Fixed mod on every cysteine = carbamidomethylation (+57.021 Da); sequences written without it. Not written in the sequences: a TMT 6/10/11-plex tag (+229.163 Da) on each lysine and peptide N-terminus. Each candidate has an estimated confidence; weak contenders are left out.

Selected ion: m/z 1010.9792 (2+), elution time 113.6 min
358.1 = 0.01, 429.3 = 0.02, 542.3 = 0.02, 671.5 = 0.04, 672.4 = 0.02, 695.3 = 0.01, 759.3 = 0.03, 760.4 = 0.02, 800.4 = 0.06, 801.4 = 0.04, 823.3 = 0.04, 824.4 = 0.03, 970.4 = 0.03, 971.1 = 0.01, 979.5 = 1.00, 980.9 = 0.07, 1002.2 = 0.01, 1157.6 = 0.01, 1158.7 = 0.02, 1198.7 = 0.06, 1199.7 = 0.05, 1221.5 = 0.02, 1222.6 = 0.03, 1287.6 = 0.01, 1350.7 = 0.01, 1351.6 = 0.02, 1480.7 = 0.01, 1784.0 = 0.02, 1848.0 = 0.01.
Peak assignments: 823.3 y7 | 1221.5 y10 | 358.1 b2 | 429.3 b3 | 542.3 b4 | 671.5 b5 | 800.4 b6 | 1198.7 b9 | 672.4 b5 13C | 1199.7 b9 13C
Proposed sequence: GAALEEPWDELGSM(ox)DR 90%
Monoisotopic mass: 2019.9411 Da
Explained intensity: 19%
Precursor neutral mass: 2019.944 Da

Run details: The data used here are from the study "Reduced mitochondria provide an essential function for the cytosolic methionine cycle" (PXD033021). Taxonomy: Paratrimastix pyriformis. Recorded for this sample: material: cells; tmt channels: differential centrifugation subcellular fractions (LOPIT). enzyme=trypsin. Acquisition: CID on Orbitrap Fusion. Fragment tolerance: 0.5 m/z.